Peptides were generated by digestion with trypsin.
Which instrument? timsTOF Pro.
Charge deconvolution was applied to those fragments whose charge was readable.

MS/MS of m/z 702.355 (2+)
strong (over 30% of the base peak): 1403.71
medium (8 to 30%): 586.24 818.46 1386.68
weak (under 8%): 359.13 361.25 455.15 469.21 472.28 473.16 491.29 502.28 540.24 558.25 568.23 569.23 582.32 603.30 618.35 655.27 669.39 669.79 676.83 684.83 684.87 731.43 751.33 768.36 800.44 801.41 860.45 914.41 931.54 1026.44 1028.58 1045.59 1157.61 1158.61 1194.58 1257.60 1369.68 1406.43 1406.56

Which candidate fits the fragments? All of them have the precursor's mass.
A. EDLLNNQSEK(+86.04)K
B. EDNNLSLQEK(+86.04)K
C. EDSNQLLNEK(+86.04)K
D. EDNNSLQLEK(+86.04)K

Answer: B (EDNNLSLQEK(+86.04)K). Per candidate, the matched b and y ions number 3 for A, 11 for B, 3 for C and 8 for D.

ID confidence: 90%
Fragment annotation: 359.13 -> b3 | 361.25 -> y2 | 455.15 -> b4-18 | 472.28 -> y3-18 | 473.16 -> b4 | 558.25 -> a5 | 568.23 -> b5-18 | 569.23 -> b5-17 | 586.24 -> b5 | 618.35 -> y4 | 655.27 -> b6-18 | 731.43 -> y5 | 768.36 -> b7-18 | 800.44 -> y6-18 | 818.46 -> y6 | 914.41 -> b8 | 931.54 -> y7 | 1026.44 -> b9-17 | 1045.59 -> y8 | 1257.60 -> b10 | 1403.71 -> parent